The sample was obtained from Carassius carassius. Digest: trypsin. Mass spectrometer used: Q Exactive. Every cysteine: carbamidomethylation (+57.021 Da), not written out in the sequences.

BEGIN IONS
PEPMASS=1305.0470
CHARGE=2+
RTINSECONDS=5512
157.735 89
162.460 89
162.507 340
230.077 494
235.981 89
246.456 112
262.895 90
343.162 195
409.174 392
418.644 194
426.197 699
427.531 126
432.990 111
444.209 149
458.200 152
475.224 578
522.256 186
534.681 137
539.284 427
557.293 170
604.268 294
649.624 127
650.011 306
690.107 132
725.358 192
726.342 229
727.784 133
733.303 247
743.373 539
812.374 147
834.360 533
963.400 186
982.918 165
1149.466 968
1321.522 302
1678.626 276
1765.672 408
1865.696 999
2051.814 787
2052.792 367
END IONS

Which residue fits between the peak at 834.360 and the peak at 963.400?
Subtraction gives 129.040, which matches the residue mass of glutamate (E) (129.043).

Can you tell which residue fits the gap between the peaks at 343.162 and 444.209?
The residue matching the gap of 101.047 is threonine (T), residue mass 101.048.

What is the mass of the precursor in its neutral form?
The expression (m/z − 1.00728) × 2 evaluates to 2608.079 Da.

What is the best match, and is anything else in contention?
DNLTLWTSDNQGDGEETEEGREN
Assignment confidence: secure, 99%

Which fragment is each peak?
230.08 b2+ | 343.16 b3+ | 426.20 b4-H2O+ | 444.21 b4+ | 458.20 y4-NH3+ | 475.22 y4+ | 539.28 b5-H2O+ | 557.29 b5+ | 604.27 y5+ | 725.36 b6-H2O+ | 726.34 b6-NH3+ | 743.37 b6+ | 834.36 y7+ | 963.40 y8+ | 1149.47 y10+ | 1321.52 y12+ | 1678.63 y15+ | 1765.67 y16+ | 2052.79 y18+

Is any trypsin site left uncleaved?
It contains 1, located after R21.